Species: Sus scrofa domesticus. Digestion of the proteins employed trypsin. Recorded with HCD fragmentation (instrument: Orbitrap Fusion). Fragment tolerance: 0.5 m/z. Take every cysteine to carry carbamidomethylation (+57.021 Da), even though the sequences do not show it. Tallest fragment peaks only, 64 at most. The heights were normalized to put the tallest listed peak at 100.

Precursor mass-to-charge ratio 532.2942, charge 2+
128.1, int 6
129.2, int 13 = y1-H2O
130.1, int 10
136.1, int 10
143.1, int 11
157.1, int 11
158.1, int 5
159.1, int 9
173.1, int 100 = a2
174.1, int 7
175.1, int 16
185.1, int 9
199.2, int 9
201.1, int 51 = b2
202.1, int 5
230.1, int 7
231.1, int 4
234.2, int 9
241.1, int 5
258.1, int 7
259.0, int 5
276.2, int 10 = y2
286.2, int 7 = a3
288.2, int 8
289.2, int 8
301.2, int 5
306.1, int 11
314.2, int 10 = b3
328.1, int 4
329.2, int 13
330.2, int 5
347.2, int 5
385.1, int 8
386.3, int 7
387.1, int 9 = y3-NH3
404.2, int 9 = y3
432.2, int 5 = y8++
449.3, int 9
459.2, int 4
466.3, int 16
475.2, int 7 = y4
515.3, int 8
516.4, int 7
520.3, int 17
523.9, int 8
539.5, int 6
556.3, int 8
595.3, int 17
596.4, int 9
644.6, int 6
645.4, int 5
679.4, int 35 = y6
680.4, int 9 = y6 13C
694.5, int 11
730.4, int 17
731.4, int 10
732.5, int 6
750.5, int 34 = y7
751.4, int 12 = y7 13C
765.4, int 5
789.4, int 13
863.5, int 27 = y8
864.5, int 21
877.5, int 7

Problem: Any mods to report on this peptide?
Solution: No, none to report.

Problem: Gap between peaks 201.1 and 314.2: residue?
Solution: Observed difference: 113.1. Matching residue: leucine or isoleucine (L/I). Residue mass: 113.1.

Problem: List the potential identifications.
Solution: TVIAFGAQEK [99%]

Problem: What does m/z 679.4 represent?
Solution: Ion: y6. m/z: 679.4. Corresponds to the last 6 residues (FGAQEK), charge 1+.